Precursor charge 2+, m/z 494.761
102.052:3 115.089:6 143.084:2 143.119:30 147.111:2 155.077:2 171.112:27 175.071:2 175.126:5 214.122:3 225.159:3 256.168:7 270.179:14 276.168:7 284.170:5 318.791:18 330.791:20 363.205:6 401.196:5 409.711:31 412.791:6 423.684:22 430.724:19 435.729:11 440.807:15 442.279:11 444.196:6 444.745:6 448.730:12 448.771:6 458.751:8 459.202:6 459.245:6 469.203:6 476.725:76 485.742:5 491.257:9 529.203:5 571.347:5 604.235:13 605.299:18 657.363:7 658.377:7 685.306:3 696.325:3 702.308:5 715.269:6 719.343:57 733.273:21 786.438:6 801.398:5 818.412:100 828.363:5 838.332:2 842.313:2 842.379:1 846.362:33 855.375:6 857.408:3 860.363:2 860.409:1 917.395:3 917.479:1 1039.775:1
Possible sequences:
1. AVVNNQSTR [0.99]
PTMs: none; Chemical formula: C39H69N15O15; Intensity explained: 42%; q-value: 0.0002; Source protein: Protein DMR6-LIKE OXYGENASE 2 like (CEY00_Acc06753, A0A2R6RGN5); Position in protein: 344-352; Taxon: Actinidia chinensis; Order not fixed by the main ion series: Q6-S7, T8-R9
Fragment assignments:
  276.17 y2
  491.26 y4
  605.30 y5
  719.34 y6
  818.41 y7
  409.71 y7++
  917.48 y8
  459.25 y8++
  171.11 b2
  270.18 b3
  702.31 y6-NH3
  401.20 y7-NH3++
  696.33 b7-NH3
  143.12 a2

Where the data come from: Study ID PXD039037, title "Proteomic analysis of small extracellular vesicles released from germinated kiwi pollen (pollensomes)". Sample species: Actinidia chinensis. Sample conditions: material: extracellular vesicles from pollen; treatment: germinated pollen; medium: germination medium (10% sucrose, boric acid, calcium nitrate). Proteolytic enzyme: trypsin. Instrument of acquisition: TripleTOF 6600.